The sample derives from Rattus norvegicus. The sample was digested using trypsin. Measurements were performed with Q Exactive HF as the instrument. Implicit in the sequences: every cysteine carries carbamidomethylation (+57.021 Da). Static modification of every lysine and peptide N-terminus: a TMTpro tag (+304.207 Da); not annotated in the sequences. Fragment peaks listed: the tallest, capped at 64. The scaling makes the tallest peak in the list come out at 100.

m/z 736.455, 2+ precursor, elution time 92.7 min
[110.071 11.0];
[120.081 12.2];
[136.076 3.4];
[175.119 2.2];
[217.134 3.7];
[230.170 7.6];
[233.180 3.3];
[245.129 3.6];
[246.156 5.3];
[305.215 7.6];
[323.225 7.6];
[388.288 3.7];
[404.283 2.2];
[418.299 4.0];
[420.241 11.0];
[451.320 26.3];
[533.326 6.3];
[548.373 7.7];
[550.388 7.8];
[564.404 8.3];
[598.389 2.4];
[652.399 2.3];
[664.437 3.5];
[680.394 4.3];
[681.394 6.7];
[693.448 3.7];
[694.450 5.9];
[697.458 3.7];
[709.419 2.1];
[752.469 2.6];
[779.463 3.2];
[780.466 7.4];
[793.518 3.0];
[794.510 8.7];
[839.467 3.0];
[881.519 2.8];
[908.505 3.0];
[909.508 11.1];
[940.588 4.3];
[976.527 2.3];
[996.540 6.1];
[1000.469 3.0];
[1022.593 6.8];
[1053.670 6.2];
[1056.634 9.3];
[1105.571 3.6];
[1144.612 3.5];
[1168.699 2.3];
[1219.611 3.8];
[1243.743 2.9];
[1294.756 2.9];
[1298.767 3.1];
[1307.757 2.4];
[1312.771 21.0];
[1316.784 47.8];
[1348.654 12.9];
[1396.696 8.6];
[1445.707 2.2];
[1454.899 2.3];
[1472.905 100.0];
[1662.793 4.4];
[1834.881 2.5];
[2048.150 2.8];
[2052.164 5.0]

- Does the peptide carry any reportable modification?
  No, nothing to report.

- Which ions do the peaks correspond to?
  451.320 is y1+ +K, 564.404 is y2+ +L, 693.448 is y3+ +E, 420.241 is b1+ +D, 533.326 is b2+ +L, 680.394 is b3+ +F, 779.463 is b4+ +V, 908.505 is b5+ +E, 652.399 is a3+, 120.081 is Imm-F, 305.215 is cleaved tag

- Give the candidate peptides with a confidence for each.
  DLFVELK
Estimated probability: 98%

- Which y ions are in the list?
  y1, y2 and y3.

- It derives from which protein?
  Glypican 4 (Gpc4, Q642B0), residues 141 to 147.

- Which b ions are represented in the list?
  b1, b2, b3, b4 and b5.